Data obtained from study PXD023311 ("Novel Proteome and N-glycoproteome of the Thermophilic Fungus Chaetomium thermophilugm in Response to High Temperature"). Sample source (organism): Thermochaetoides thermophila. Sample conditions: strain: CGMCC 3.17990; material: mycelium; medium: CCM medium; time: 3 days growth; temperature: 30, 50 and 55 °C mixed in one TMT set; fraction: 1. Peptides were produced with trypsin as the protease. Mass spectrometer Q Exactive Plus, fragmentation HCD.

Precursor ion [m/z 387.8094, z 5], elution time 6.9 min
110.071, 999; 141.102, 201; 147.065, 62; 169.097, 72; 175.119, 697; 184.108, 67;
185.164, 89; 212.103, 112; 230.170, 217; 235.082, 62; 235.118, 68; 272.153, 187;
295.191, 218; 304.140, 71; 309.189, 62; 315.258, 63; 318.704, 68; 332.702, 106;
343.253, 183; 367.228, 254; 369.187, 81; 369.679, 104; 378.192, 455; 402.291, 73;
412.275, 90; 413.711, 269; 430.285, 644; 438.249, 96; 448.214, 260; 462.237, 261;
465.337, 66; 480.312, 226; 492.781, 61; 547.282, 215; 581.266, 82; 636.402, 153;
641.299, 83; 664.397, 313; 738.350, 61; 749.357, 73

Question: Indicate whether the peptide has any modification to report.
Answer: Yes: a TMT 6/10/11-plex tag on the N-terminus.

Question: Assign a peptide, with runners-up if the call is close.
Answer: {"[TMT6plex]-LSPHPNHPAPDRPDR": "99%"}

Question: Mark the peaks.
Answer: H immonium = 110.07; y1 = 175.12; b2 = 430.29; y6++ = 378.19; b4 = 664.40; y7++ = 413.71; y8++ = 462.24; whole tag = 230.17; int PA-CO = 141.10; y4++ = 272.15; b1 = 343.25; a4 = 636.40; int PN = 212.10; b4++ = 332.70; y6-NH3++ = 369.68; b6++ = 438.25; b2-H2O = 412.28; y5-NH3 = 641.30; int PDRPD = 581.27; y3-H2O = 369.19; a2 = 402.29; int PA = 169.10; int PH = 235.12; int PN-CO = 184.11; a1 = 315.26; y6-NH3 = 738.35

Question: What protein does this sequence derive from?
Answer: Kynurenine formamidase (CTHT_0015770, G0S228, Chaetomium thermophilum), residues 152 to 166.

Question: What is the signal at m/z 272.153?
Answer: m/z 272.153 is due to y4++, that is, the last 4 residues (RPDR), charge 2+.